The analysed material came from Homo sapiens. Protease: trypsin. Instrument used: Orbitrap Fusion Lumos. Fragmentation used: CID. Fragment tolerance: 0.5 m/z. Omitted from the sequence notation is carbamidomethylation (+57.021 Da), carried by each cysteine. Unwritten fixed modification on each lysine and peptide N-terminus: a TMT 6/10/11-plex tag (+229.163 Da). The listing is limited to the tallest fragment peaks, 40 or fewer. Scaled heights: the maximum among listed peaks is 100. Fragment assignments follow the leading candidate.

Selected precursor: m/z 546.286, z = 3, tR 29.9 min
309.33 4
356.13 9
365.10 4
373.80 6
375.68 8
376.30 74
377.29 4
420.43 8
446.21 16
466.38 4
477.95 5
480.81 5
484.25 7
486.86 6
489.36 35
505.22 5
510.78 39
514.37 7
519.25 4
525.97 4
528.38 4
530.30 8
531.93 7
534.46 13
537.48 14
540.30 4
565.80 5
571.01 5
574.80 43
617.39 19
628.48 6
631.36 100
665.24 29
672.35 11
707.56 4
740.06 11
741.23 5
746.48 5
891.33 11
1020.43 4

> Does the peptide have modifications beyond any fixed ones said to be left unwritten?
Yes, as follows: oxidation on M2.

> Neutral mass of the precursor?
1635.836 Da. Working: subtract the proton mass 1.00728 from the m/z, then multiply by 3.

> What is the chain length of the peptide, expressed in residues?
Residue count: 9.

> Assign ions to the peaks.
y1 +K 376.30, y2 +L 489.36, y3 +Q 617.39, y3^2+ 309.33, y4 +E 746.48, y4^2+ 373.80, y6^2+ +PE 486.86, b2 +QM[Oxidation] 505.22, b3 +C 665.24, b5 +PE 891.33, b5^2+ 446.21, b6 +E 1020.43, b6^2+ 510.78, b7^2+ +Q 574.80, b8^2+ +L 631.36, b7-H2O^2+ 565.80, y1 isotope 377.29

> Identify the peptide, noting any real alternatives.
QM[Oxidation]CPEEQLK - 99%